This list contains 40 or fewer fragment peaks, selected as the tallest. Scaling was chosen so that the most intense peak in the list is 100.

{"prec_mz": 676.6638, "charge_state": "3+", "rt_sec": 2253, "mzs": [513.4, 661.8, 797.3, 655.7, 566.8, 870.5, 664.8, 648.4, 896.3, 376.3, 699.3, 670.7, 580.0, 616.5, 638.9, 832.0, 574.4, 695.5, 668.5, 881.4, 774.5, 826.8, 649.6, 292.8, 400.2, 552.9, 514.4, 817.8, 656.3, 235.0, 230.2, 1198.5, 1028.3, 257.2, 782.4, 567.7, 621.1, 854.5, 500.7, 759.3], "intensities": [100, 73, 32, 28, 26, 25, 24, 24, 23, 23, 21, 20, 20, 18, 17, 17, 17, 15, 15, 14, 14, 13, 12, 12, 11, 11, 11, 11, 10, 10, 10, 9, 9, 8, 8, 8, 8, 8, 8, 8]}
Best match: C[Nethylmaleimide]HDGTLEFTSIDAHK[TMT6plex]
Confidence: 99%
PTMs: N-ethylmaleimide on C1 and a TMT 6/10/11-plex tag on K15
Calculated mass: 2026.9621 Da
Mass error: +3.7 ppm
Share of listed intensity explained: 46%
Backbone bonds with an ion: 10 of 14
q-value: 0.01
Source protein: Serine/threonine-protein kinase VRK1 (Vrk1, Q80X41)
Taxon: Mus musculus
Neutral mass: 2026.970 Da
Residues whose order the peaks leave open: C1-H2, G4-T5, T9-I11
Explained peaks: 376.3 is y1 | 513.4 is y2 | 257.2 is y2 2+ | 292.8 is y3 2+ | 699.3 is y4 | 500.7 is y7 2+ | 574.4 is y8 2+ | 638.9 is y9 2+ | 695.5 is y10 2+ | 774.5 is y12 2+ | 832.0 is y13 2+ | 881.4 is b7 | 1028.3 is b8 | 826.8 is b14 2+ | 621.1 is b5-H2O | 1198.5 is b10-H2O | 656.3 is b11-H2O 2+ | 670.7 is parent-H2O 3+ | 514.4 is y2 13C

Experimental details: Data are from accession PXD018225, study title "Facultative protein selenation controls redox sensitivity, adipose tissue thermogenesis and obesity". Organism: Mus musculus. Enzyme used for proteolysis: trypsin. Recorded with CID fragmentation (instrument: LTQ Orbitrap Velos). Fragment masses are of low resolution, good to about 0.5 m/z.